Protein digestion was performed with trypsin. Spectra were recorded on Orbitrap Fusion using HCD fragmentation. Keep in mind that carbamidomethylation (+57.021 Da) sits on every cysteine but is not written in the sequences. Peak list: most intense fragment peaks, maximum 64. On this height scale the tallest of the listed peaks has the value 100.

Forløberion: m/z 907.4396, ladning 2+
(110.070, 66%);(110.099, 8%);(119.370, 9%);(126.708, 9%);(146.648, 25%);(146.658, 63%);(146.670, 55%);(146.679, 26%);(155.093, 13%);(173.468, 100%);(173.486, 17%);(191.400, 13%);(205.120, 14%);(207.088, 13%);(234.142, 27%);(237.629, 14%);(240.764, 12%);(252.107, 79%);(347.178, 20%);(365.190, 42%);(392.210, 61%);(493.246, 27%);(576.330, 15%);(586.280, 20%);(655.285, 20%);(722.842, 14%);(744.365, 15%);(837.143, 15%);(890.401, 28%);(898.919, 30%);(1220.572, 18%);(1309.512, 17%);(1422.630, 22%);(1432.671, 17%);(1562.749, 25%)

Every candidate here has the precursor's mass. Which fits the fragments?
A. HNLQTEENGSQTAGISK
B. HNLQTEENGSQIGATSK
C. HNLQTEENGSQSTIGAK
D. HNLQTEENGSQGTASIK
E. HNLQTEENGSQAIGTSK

E fits best.

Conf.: 0.99
What each peak is: 234.142 is y2 | 392.210 is y4 | 576.330 is y6 | 1220.572 is y12 | 1562.749 is y15 | 252.107 is b2 | 365.190 is b3 | 493.246 is b4 | 655.285 is b12²⁺ | 347.178 is b3-H2O | 898.919 is precursor-NH3²⁺ | 110.070 is imm. H